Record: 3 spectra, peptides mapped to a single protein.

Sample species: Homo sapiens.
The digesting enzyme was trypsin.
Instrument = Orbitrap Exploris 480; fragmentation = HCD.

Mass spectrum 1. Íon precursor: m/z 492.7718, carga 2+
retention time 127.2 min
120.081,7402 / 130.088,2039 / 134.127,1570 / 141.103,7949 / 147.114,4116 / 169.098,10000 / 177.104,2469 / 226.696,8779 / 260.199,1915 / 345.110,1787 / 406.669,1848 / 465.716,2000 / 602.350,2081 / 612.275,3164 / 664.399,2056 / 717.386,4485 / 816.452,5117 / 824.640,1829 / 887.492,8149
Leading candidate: PAVDDNLLK
Match confidence: 99%
What each peak is: 147.114 y(1) +K | 260.199 y(2) +L | 602.350 y(5) +DNL | 717.386 y(6) +D | 816.452 y(7) +V | 887.492 y(8) +A | 169.098 b(2) +PA | 612.275 b(6) | 130.088 y(1)-NH3 | 141.103 a(2) | 345.110 internal DDN

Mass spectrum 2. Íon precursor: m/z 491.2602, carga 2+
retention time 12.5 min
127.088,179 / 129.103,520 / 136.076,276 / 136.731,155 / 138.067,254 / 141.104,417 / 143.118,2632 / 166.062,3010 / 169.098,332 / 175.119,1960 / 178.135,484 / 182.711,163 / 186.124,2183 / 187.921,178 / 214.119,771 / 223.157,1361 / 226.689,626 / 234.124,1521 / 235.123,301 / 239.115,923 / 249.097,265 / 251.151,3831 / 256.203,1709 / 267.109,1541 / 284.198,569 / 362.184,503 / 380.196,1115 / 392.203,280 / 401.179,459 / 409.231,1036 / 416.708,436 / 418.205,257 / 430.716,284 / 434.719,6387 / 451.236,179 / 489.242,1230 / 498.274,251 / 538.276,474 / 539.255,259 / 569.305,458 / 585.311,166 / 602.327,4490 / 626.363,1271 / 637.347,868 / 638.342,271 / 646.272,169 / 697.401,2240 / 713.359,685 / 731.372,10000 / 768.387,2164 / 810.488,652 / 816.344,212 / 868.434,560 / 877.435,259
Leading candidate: IHELANER
Match confidence: 99%
What each peak is: 175.119 y(1) +R | 418.205 y(3) +NE | 489.242 y(4) +A | 602.327 y(5) +L | 731.372 y(6) +E | 868.434 y(7) +H | 434.719 y(7) 2+ | 251.151 b(2) +IH | 380.196 b(3) +E | 401.179 y(3)-NH3 | 713.359 y(6)-H2O | 362.184 b(3)-H2O | 223.157 a(2) | 239.115 internal HE-CO | 249.097 internal HE-H2O | 267.109 internal HE

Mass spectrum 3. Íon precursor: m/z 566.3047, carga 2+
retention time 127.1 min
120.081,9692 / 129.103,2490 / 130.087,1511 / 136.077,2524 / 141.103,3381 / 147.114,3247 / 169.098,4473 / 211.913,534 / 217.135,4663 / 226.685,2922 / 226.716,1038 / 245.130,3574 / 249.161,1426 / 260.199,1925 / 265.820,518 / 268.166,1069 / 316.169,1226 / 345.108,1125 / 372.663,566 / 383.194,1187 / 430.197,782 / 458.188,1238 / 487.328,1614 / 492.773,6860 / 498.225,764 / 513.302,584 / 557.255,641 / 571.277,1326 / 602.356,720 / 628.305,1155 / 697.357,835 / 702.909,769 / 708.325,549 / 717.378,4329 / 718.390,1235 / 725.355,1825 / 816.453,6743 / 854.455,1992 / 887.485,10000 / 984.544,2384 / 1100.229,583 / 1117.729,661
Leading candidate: FPAVDDNLLK
Match confidence: 99%
What each peak is: 147.114 y(1) +K | 260.199 y(2) +L | 487.328 y(4) +NL | 602.356 y(5) +D | 717.378 y(6) +D | 816.453 y(7) +V | 887.485 y(8) +A | 984.544 y(9) +P | 492.773 y(9) 2+ | 245.130 b(2) +FP | 316.169 b(3) +A | 129.103 y(1)-H2O | 130.087 y(1)-NH3 | 217.135 a(2) | 141.103 internal PA-CO | 169.098 internal PA | 268.166 internal PAV | 345.108 internal DDN | 383.194 internal PAVD | 498.225 internal PAVDD | 120.081 immonium F

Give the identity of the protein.
DNA topoisomerase 2-beta (TOP2B, Q02880).